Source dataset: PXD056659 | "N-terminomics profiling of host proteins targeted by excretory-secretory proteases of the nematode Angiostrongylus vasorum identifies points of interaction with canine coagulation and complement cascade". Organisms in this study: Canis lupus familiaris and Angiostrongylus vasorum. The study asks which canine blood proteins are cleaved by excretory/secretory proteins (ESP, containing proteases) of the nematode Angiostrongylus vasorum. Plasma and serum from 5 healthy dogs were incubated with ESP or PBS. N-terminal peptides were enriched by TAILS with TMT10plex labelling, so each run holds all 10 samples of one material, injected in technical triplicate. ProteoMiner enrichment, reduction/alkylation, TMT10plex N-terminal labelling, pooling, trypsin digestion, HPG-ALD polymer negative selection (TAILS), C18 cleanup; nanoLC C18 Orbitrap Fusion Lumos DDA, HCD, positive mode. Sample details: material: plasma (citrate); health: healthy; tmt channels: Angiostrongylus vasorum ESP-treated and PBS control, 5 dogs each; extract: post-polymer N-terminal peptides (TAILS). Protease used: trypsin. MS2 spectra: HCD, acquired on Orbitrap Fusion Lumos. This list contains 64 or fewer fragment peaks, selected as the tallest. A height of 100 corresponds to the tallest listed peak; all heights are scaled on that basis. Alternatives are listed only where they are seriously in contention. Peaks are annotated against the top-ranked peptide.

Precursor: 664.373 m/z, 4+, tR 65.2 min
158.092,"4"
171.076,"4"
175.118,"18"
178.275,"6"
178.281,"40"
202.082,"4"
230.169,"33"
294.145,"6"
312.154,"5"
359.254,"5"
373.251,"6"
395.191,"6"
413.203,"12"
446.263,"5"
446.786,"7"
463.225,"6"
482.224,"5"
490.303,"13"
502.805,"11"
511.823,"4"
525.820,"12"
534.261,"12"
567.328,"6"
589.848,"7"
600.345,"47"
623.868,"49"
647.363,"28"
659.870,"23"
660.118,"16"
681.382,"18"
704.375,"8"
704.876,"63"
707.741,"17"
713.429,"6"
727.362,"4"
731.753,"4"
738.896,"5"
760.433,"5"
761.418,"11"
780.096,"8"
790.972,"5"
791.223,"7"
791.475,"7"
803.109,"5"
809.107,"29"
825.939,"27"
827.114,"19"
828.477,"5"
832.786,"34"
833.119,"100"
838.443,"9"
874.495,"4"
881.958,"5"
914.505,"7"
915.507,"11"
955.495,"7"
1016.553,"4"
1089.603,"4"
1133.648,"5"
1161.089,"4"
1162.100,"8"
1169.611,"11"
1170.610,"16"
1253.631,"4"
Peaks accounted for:
ion	m/z
y1 +R	175.118
y5	463.225
y6 +A	534.261
y7++ +K[TMT6plex]	446.263
y8++ +I	502.805
y9 +E	1133.648
y9++	567.328
y10++ +I	623.868
y11++ +D	681.382
y12++ +D	738.896
y14++ +AQ	838.443
y15++ +S	881.958
y16++ +F	955.495
y18+++ +AK[TMT6plex]	780.096
b3++ +[TMT6plex]-SAK[TMT6plex]	373.251
b4++ +F	446.786
b5++ +S	490.303
b6++ +A	525.820
b7++ +Q	589.848
b8++ +D	647.363
b9++ +D	704.876
b10++ +I	761.418
b11++ +E	825.939
b13+++ +IK[TMT6plex]	707.741
b15+++ +AS	760.433
y1-NH3	158.092
y7-NH3	874.495
precursor-H2O++++	659.870
precursor-NH3++++	660.118
int(GSG)	202.082
tag ion	230.169
What it could be: {"[TMT6plex]-SAK[TMT6plex]FSAQDDIEIK[TMT6plex]ASGSGR": "firm"}
Mods: a TMT 6/10/11-plex tag on the N-terminus, a TMT 6/10/11-plex tag on K3 and a TMT 6/10/11-plex tag on K13
Formula: C106[13C]12H195N28[15N]3O37
Intensity explained: 50%
Bonds covered: 15 of 18
Source protein: Complement C3 (LOC484960, A0A8C0P4C6)
Position in protein: 1323-1341
Neutral mass: 2653.463 Da